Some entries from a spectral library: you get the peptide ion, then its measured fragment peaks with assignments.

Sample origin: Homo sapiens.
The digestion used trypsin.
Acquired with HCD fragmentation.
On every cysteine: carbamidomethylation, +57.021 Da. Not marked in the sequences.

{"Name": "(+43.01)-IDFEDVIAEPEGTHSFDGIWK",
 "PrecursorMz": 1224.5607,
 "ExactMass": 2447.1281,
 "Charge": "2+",
 "masses": [1373.63, 1573.72, 663.25, 507.17, 1686.79, 1502.68, 669.28, 762.32, 392.14, 419.19, 272.12, 548.23, 852.42, 1071.43, 333.19, 391.19, 1147.53, 1555.67, 875.40, 871.35, 853.36, 243.13, 1316.62, 503.29, 1355.61, 277.12, 1041.44, 1902.77, 606.23, 1186.64, 1241.54, 169.10, 620.24, 1427.63, 787.35, 1537.74, 709.36, 1215.55, 226.12, 175.12],
 "heights": [100, 49, 46, 42, 34, 30, 26, 25, 25, 20, 19, 11, 11, 10, 9, 9, 8, 8, 8, 8, 8, 8, 7, 7, 7, 7, 7, 7, 6, 6, 6, 6, 6, 6, 6, 6, 6, 6, 5, 5],
 "label": ["y12", "y14", "b5", "int. DFED", "y15", "y13", "", "b6", "int. DFE", "b3", "b2", "b4", "y7", "", "y2", "a3", "y10", "y14-H2O", "b7", "", "", "", "", "y4", "y12-H2O", "int. FE", "", "", "", "", "", "", "", "", "y14²⁺", "", "", "parent-H2O²⁺", "", ""]}
Chance of being right: 0.99